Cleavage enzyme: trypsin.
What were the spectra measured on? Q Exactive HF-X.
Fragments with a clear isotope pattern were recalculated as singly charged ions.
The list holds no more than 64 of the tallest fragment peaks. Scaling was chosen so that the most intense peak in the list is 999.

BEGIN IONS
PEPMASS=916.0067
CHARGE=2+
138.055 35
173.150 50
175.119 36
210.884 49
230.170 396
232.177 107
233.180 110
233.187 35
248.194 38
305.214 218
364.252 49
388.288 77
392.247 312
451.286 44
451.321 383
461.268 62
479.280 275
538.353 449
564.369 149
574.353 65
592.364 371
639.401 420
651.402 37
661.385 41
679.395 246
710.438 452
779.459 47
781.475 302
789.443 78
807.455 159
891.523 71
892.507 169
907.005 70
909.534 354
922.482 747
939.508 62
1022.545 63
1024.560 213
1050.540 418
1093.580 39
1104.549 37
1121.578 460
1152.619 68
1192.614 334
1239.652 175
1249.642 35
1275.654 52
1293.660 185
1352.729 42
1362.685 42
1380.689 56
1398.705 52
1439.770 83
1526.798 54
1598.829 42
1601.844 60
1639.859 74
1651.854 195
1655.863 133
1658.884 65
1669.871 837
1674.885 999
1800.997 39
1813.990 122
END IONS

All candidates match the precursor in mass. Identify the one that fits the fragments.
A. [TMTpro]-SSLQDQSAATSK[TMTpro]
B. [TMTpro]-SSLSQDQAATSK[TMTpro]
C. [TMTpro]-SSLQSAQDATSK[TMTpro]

[TMTpro]-SSLSQDQAATSK[TMTpro], listed as B. The b and y ion matches total 16 for A, 22 for B and 16 for C.

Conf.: very strong, 99%
Explained peaks: tag ion at 305.214, a1+ at 364.252, b1+ at 392.247, a2+ at 451.286, y1+ at 451.321, b2-H2O+ at 461.268, b2+ at 479.280, y2+ at 538.353, a3+ at 564.369, b3-H2O+ at 574.353, b3+ at 592.364, y3+ at 639.401, a4+ at 651.402, b4-H2O+ at 661.385, b4+ at 679.395, y4+ at 710.438, a5+ at 779.459, y5+ at 781.475, b5-H2O+ at 789.443, b5+ at 807.455, y6-H2O+ at 891.523, y6-NH3+ at 892.507, p-H2O++ at 907.005, y6+ at 909.534, b6+ at 922.482, a7+ at 1022.545, y7+ at 1024.560, b7+ at 1050.540, a8+ at 1093.580, b8-NH3+ at 1104.549, b8+ at 1121.578, y8+ at 1152.619, b9+ at 1192.614, y9+ at 1239.652, b10-H2O+ at 1275.654, b10+ at 1293.660, y10+ at 1352.729, b11-H2O+ at 1362.685, b11+ at 1380.689, y11+ at 1439.770